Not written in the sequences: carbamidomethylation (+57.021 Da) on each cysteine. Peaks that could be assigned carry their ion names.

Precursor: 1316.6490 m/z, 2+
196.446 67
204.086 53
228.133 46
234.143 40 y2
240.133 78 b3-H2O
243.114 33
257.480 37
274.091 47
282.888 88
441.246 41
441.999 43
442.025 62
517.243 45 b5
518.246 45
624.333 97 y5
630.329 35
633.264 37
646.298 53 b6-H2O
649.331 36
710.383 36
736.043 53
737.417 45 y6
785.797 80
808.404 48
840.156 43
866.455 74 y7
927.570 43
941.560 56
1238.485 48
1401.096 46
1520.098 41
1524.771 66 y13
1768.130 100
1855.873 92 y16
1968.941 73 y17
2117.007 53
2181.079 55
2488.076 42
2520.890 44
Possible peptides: {"ASVQMFIDDTTSEILDELYQVSK": "90%"}
Modified residues: none
Elemental formula: C115H182N26O42S
Precursor mass error: +7.9 ppm
Explained intensity: 31%
Bonds covered: 8 of 22
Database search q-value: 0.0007
Protein match: Tumor necrosis factor, alpha-induced protein 8-like 2b (TNFAIP8L2, A0A671VGQ1)
Protein's organism: Sparus aurata
Observed mass: 2631.283 Da

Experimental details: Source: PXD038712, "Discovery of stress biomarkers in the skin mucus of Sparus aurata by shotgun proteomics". Organism(s): Sparus aurata. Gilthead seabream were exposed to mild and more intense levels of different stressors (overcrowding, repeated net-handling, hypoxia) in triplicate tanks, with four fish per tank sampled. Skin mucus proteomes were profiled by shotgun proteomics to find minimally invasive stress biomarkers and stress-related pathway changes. The sample: material: skin mucus; treatment: hypoxia. Digestion of the proteins employed trypsin. The spectra were recorded on Q Exactive.